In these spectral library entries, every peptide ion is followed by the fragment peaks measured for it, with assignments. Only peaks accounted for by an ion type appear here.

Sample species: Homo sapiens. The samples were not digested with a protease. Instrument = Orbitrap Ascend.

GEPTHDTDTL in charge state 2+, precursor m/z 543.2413
110.071 5 immonium H
132.102 14 y1+
159.077 20 a2+
187.072 11 b2+
215.139 3 y2-H2O+
233.150 13 y2+
253.093 3 int(HD)
330.166 3 y3-H2O+
451.195 10 int(PTHD)
469.167 4 int(HDTD)
477.694 5 b9++
546.241 3 y5-H2O+
552.241 5 int(PTHDT)
667.269 24 int(PTHDTD)
701.313 4 y6+
738.305 3 b7+
825.340 3 a8+
835.322 4 b8-H2O+
853.333 23 b8+
881.396 46 y8-H2O+
899.412 100 y8+
936.369 18 b9-H2O+
954.380 27 b9+
Chance of being right: 99%

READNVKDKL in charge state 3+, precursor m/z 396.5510
112.087 14 immonium R-NH3
132.102 30 y1+
286.152 13 b2+
357.189 25 b3+
375.224 16 y3+
464.730 19 b8++
472.216 85 b4+
503.319 34 y4+
519.768 18 b9-H2O++
586.260 100 b5+
657.331 26 a6+
685.327 30 b6+
813.421 21 b7+
1056.546 38 b9+
Chance of being right: 99%